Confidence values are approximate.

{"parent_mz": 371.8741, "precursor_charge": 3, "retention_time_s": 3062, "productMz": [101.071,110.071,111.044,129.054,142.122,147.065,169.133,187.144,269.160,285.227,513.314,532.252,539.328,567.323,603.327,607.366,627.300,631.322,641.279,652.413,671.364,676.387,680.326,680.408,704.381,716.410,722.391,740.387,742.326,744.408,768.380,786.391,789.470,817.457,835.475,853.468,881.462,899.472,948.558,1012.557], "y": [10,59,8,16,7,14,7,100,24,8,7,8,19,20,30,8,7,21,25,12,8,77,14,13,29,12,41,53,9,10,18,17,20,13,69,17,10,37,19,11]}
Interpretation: TLLDRM(+15.99)VHL - very high, 99%
PTMs: oxidation on M6; Elemental formula: C48H84N14O14S; Calculated monoisotopic mass: 1112.6012 Da; Mass error: -0.7 ppm; Intensity explained: 47%; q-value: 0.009; Protein: Negative elongation factor C/D (NELFCD, Q8IXH7); Position in protein: 495-503; Order not fixed by the main ion series: R5-V7, H8-L9
Fragment assignments:
H immonium	110.071
a2	187.144
y2	269.160
int LDRM(+15.99)	532.252
y5-CH4SO	607.366
y5	671.364
y6-CH4SO	722.391
y6-H2O	768.380
y6	786.391
y7-CH4SO	835.475
y7-H2O	881.462
y7	899.472
y8-CH4SO	948.558
y8	1012.557

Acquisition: Recorded for this sample: organism: Homo sapiens infected with Mycobacterium bovis BCG; strain: THP-1; material: macrophage-like cells (PMA-differentiated); treatment: infection with BCG-GFP; extract: HLA class I-bound peptides (W6/32 immunoprecipitation); fraction: pooled odd HPLC fractions. Sample preparation did not include digestion with a protease. These spectra were measured on Orbitrap Fusion Lumos.